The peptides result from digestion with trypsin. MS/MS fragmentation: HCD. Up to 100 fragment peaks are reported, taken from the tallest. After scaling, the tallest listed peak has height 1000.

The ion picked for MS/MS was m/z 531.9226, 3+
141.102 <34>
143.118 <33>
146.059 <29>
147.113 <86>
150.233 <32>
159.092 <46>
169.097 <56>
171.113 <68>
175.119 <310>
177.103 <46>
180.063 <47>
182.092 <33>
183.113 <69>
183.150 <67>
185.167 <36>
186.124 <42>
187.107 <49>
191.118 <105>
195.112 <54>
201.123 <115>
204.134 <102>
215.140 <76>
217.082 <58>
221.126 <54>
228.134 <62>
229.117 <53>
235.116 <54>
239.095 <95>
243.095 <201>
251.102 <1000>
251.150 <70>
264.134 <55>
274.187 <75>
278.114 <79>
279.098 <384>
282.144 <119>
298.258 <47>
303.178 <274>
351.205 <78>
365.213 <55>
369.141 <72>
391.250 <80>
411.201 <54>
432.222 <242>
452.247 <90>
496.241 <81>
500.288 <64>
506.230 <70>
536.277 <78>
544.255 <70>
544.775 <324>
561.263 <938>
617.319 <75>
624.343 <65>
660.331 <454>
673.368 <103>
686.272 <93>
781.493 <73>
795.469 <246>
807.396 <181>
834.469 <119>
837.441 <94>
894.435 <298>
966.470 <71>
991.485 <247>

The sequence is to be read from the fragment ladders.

The precursor at m/z 531.9226, charge 3+, has a neutral mass of 1592.746 Da.

The y series is read from the C-terminus and starts from water plus a proton (19.018):
y1 175.119: +156.101 = R
y2 303.178: +128.059 = Q
y3 432.222: +129.044 = E
y4 561.263: +129.041 = E
y5 660.331: +99.068 = V
y6 807.396: +147.065 = F
y7 894.435: +87.039 = S
y8 991.485: +97.050 = P
Subtracting the last y ion from MH+: 602.27 = a gap of unknown composition

b series read N-terminus first; origin at a proton (1.007):
b2 279.098: +278.091 = possibly D + Y, or F + M, or M + M(+15.99) (order not shown)
b4 506.230: +227.132 = possibly A + R, or L/I + N, or Q + V (order not shown)

The complement of y 991.485 lies 97.05 from b 506.230: P

From these steps alone: {278.091}{227.132}PPSFVEEQR.

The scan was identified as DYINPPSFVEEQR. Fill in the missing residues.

278.091 Da is DY, whose residues add up to 278.090.
227.132 Da is IN, whose residues add up to 227.127.
The whole peptide comes to 1592.747 Da, against 1592.746 measured.

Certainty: almost certain, 99%
Matched peaks:
m/z 175.12: y1
m/z 303.18: y2
m/z 432.22: y3
m/z 561.26: y4
m/z 660.33: y5
m/z 807.40: y6
m/z 894.44: y7
m/z 991.49: y8
m/z 496.24: y8++
m/z 544.78: y9++
m/z 279.10: b2
m/z 506.23: b4
m/z 251.10: a2
m/z 195.11: int(PP)
m/z 201.12: int(VE-CO)
m/z 228.13: int(IN)
m/z 229.12: int(VE)
m/z 264.13: int(PPS-H2O)
m/z 282.14: int(PPS)